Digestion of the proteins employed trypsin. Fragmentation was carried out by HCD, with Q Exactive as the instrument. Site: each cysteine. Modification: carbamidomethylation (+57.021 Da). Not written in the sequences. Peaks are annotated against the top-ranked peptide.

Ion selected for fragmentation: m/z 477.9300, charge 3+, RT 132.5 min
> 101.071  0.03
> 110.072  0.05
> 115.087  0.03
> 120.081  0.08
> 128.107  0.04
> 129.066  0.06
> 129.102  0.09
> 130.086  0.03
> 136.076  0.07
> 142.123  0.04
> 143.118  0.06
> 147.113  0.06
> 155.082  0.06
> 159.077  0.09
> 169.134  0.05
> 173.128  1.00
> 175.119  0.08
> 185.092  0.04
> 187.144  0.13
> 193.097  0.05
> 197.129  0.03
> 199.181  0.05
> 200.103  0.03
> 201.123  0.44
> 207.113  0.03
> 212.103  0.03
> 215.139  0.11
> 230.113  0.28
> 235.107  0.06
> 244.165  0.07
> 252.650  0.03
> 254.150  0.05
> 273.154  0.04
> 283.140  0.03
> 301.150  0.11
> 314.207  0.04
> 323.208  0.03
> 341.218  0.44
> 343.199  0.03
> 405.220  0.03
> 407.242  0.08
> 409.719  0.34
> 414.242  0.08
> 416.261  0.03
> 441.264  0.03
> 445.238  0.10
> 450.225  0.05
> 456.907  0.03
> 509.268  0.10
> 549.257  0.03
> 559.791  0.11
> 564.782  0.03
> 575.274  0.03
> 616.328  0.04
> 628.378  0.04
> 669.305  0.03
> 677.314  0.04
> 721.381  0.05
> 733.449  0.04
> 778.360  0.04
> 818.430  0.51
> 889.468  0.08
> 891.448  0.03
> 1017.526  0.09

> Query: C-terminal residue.
Residue: lysine (K).

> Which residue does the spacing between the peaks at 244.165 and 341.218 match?
Peak-to-peak difference 97.053; matches proline (P), residue mass 97.053.

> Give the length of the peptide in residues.
Number of residues: 14.

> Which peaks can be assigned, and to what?
a2 173.128, y7 818.430, b2 201.123, y3 341.218, y7(2+) 409.719, internal-TGA 230.113, internal-LT-CO 187.144, internal-TGAA 301.150, internal-LT 215.139, y11(2+) 559.791, y10(2+) 509.268, y8(2+) 445.238, y1-H2O 129.102, internal-TG 159.077, y10 1017.526, y8 889.468, y2 244.165, y1 147.113, internal-GA 129.066, internal-PG 155.082, immonium H 110.072, y6 721.381, y12(2+) 616.328, b3 314.207, internal-LT-H2O 197.129, internal-GAA 200.103, internal-GA-CO 101.071, y1-NH3 130.086, y3-H2O 323.208, internal-PGWHP 575.274, internal-LTGA 343.199, internal-TGA-H2O 212.103

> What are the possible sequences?
* SLLTGAAPGWHPPK [99%]

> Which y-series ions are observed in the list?
y1, y2, y3, y6, y7, y8, y10, y11 and y12.